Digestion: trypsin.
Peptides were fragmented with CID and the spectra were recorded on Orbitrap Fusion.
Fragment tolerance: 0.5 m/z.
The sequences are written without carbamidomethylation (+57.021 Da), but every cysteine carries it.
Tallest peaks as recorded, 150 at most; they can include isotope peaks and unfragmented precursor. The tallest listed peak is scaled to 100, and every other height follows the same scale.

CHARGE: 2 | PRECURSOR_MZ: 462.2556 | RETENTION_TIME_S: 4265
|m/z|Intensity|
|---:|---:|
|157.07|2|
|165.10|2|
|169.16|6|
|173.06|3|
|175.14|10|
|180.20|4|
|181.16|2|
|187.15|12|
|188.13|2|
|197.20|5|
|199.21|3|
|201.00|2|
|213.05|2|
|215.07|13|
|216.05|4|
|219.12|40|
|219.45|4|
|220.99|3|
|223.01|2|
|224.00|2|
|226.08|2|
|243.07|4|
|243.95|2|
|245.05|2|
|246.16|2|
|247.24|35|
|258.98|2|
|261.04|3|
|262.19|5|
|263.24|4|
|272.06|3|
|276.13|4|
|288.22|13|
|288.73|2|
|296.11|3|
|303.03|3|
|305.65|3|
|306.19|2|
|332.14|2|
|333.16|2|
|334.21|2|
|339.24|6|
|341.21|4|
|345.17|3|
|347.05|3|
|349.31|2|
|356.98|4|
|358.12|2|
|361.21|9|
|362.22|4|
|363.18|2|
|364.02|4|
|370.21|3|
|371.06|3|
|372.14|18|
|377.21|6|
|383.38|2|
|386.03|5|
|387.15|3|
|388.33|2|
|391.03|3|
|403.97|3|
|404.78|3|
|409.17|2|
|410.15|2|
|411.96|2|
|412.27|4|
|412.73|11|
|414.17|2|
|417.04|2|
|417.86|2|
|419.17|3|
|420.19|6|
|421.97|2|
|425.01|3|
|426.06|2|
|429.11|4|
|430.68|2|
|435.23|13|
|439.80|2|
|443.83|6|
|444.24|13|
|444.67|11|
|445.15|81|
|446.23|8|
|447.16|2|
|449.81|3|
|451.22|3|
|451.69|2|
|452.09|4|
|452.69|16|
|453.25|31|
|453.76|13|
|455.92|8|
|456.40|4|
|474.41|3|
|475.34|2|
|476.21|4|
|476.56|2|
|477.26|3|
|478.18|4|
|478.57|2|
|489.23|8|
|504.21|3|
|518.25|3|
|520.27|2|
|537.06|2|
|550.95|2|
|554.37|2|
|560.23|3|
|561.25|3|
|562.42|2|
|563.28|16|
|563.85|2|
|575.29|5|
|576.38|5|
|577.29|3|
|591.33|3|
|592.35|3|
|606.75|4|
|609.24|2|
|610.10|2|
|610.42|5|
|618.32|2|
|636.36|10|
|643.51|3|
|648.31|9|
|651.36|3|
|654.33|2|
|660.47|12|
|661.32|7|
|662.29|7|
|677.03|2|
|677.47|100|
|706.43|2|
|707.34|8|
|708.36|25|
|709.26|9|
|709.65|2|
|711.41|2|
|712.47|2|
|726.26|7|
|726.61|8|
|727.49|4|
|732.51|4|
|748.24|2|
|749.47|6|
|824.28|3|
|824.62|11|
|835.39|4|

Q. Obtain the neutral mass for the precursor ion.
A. Taking the proton mass 1.00728 off the m/z and then multiplying by 2 gives 922.497 Da.

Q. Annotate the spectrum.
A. y1 (175.14), a2 (219.12), b2 (247.24), y2 (288.22), b3 (361.21), y6^2 (412.73), y3 (435.23), precursor-18^2 (453.25), b4 (489.23), y4 (563.28), b5 (636.36), y5 (677.47), b6 (749.47), y6 (824.62)

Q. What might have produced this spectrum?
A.
- VFNQFLR - firm